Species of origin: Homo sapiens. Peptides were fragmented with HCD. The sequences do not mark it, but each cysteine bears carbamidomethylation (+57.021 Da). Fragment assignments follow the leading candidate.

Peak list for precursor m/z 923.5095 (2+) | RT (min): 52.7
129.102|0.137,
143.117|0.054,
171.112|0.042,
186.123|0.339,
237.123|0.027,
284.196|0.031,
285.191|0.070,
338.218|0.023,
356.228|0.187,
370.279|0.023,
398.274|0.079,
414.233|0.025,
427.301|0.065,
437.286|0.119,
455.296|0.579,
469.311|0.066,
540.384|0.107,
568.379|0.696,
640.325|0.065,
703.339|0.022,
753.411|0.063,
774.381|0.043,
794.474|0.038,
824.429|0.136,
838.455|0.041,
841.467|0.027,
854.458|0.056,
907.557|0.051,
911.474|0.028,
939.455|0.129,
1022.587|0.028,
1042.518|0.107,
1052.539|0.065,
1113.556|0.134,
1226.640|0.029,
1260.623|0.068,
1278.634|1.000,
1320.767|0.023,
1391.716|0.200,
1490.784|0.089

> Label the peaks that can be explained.
mz,ion
1278.634,y12
568.379,b6
455.296,b5
186.123,int. GK
1391.716,y13
356.228,b4
824.429,y8
939.455,y9
437.286,b5-18
540.384,a6
1490.784,y14
398.274,int. GKVI
285.191,int. VGK
1260.623,y12-18
640.325,int. PELN(+0.98)GK
1052.539,y10
427.301,a5
143.117,a2
907.557,b9
171.112,b2
838.455,y16^2
794.474,b8
1022.587,b10
237.123,y2
414.233,int. LN(+0.98)GK
338.218,b4-18

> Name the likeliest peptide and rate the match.
AVGKVIPELN(+0.98)GKLTGMAF (confident, 99%)

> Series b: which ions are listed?
b2, b4, b5, b6, b8, b9 and b10.

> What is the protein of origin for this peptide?
Glyceraldehyde-3-phosphate dehydrogenase (GAPDH, P04406), residues 216 to 233.

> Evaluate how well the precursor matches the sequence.
m/z (calc) = 923.5108; error = -1.4 ppm.